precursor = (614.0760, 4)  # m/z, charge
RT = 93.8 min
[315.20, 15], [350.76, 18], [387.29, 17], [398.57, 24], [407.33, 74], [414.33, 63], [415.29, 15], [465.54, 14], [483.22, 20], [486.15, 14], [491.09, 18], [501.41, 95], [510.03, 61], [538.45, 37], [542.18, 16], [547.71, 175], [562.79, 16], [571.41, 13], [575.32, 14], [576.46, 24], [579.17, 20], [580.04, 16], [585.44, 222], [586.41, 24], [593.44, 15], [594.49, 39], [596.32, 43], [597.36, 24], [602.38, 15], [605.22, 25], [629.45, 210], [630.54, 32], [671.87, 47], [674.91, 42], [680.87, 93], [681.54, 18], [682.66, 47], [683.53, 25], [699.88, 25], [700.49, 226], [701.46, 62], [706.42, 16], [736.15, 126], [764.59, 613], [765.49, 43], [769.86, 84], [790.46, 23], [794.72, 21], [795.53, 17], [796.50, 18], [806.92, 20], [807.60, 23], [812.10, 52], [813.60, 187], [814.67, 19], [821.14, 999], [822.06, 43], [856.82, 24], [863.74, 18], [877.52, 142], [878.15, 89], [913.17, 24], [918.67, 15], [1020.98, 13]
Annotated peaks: 414.33 [y(4)], 501.41 [y(5)], 629.45 [y(6)], 700.49 [y(7)], 813.60 [y(8)], 407.33 [y(8)++], 736.15 [b(14)++], 764.59 [b(15)++], 821.14 [b(16)++], 547.71 [b(16)+++], 877.52 [b(17)++], 585.44 [b(17)+++], 913.17 [b(18)++], 680.87 [b(20)+++], 769.86 [b(23)+++], 415.29 [y(4) M+1], 630.54 [y(6) M+1], 701.46 [y(7) M+1], 814.67 [y(8) M+1]
Call: GGVHTPELHADNLEGILAQSPGLK
Est. probability: 90%
Close rivals: none close
Modified residues: none
Elemental formula: C107H173N31O35
Precursor mass error: +1.6 ppm
Explained intensity: 75%
Cleavages seen: 8 of 23
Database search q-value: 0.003
Precursor neutral mass: 2452.275 Da
Specificity: one end was not made by the enzyme
Residues the ladder does not order: G1-E14, P21-L23

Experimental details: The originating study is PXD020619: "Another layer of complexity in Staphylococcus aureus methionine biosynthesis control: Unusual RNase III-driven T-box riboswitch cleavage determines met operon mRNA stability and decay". Species of origin: Staphylococcus aureus subsp. aureus str. Newman. The sample: strain: Newman; material: cells; medium: chemically defined medium without methionine; treatment: methionine addition after methionine deprivation; dose: 10 mM methionine; time: 240 min after methionine addition; method: Orbitrap Elite, label-free. Cleavage enzyme: trypsin. Precursors were fragmented using CID. Fragment m/z values are accurate only to about 0.5.